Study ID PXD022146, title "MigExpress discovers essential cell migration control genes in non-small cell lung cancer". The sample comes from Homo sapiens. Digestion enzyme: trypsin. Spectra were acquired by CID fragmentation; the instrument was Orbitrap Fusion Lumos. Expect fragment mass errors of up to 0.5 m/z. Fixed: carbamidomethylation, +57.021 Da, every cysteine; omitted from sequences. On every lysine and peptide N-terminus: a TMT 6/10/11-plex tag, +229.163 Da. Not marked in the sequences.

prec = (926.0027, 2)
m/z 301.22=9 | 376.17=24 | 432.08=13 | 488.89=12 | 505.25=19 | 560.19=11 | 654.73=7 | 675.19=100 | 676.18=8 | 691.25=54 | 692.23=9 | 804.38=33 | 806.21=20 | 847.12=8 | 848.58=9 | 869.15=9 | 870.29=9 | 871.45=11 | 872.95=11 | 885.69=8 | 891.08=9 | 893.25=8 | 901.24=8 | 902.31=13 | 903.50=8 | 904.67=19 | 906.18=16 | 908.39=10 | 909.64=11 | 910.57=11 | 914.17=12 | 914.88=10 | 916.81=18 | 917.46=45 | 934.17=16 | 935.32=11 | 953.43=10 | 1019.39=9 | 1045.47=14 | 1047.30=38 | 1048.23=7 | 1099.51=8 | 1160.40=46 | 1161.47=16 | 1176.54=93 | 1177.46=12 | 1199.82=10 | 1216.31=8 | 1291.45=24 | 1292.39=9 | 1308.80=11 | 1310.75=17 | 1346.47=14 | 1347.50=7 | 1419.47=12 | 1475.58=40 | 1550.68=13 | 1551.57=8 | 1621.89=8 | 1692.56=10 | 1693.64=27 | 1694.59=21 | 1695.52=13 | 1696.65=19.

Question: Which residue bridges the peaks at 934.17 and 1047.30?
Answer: The residue mass of leucine or isoleucine (L/I) is 113.08, which matches the gap of 113.13.

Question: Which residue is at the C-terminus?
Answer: K, lysine.

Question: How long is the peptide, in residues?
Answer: Number of residues: 11.

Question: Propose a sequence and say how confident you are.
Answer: AMQDMQLLWEK
Reliability: secure

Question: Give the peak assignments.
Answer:
| m/z | ion |
|---|---|
| 376.17 | y1 |
| 432.08 | b2 |
| 505.25 | y2 |
| 560.19 | b3 |
| 675.19 | b4 |
| 676.18 | b4 13C |
| 691.25 | y3 |
| 692.23 | y3 13C |
| 804.38 | y4 |
| 806.21 | b5 |
| 916.81 | precursor-H2O^2 |
| 917.46 | y5 |
| 934.17 | b6 |
| 935.32 | b6 13C |
| 1019.39 | a7 |
| 1045.47 | y6 |
| 1047.30 | b7 |
| 1048.23 | b7 13C |
| 1160.40 | b8 |
| 1161.47 | b8 13C |
| 1176.54 | y7 |
| 1177.46 | y7 13C |
| 1291.45 | y8 |
| 1292.39 | y8 13C |
| 1346.47 | b9 |
| 1347.50 | b9 13C |
| 1419.47 | y9 |
| 1475.58 | b10 |
| 1550.68 | y10 |
| 1551.57 | y10 13C |

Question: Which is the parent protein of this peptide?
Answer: SURP and G-patch domain-containing protein 1 (SUGP1, Q8IWZ8), residues 464 to 474.

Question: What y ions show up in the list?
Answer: y1, y2, y3, y4, y5, y6, y7, y8, y9 and y10.